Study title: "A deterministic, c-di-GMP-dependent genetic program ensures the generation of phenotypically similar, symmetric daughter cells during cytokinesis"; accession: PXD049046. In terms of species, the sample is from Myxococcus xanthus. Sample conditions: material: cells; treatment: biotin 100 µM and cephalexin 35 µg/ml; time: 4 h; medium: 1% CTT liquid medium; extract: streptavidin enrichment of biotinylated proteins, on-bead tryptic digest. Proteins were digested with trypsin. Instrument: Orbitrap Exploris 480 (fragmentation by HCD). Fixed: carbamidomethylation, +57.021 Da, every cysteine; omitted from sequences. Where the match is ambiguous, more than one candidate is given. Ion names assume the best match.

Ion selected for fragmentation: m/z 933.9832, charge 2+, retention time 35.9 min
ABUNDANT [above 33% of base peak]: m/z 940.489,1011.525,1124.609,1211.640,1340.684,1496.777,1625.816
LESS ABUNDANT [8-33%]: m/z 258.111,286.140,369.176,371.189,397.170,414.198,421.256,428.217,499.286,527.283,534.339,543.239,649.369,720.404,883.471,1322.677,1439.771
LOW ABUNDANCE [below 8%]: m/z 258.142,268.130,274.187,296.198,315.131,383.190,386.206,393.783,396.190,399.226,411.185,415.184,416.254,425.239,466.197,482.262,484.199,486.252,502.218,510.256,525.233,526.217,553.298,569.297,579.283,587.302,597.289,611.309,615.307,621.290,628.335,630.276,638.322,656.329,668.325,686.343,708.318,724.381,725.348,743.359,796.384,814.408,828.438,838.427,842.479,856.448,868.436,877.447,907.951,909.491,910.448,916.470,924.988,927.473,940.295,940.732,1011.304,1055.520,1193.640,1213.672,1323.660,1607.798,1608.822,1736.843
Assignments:
* 274.187 = y2
* 421.256 = y3
* 534.339 = y4
* 649.369 = y5
* 720.404 = y6
* 883.471 = y7
* 940.489 = y8
* 1011.525 = y9
* 1124.609 = y10
* 1211.640 = y11
* 1340.684 = y12
* 1496.777 = y14
* 1625.816 = y15
* 877.447 = y16^2+
* 371.189 = b3
* 428.217 = b4
* 527.283 = b5
* 656.329 = b6
* 743.359 = b7
* 856.448 = b8
* 927.473 = b9
* 1193.640 = y11-18
* 1322.677 = y12-18
* 1323.660 = y12-17
* 1607.798 = y15-18
* 1736.843 = y16-17
* 868.436 = y16-18^2+
* 411.185 = b4-17
* 510.256 = b5-17
* 725.348 = b7-18
* 838.427 = b8-18
* 910.448 = b9-17
* 499.286 = a5
* 924.988 = parent-18^2+
* 258.111 = int QE
* 268.130 = int EGV-18
* 286.140 = int EGV
* 315.131 = int QEG
* 414.198 = int QEGV
* 415.184 = int EGVE
Interpretation: IQEGVESLAGYADIFVR
P(correct): 99%
PTMs: none; Calculated mass: 1865.9523 Da; Backbone bonds with an ion: 15 of 16; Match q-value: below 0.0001; Measured neutral mass: 1865.952 Da; Order not fixed by the main ion series: V16-R17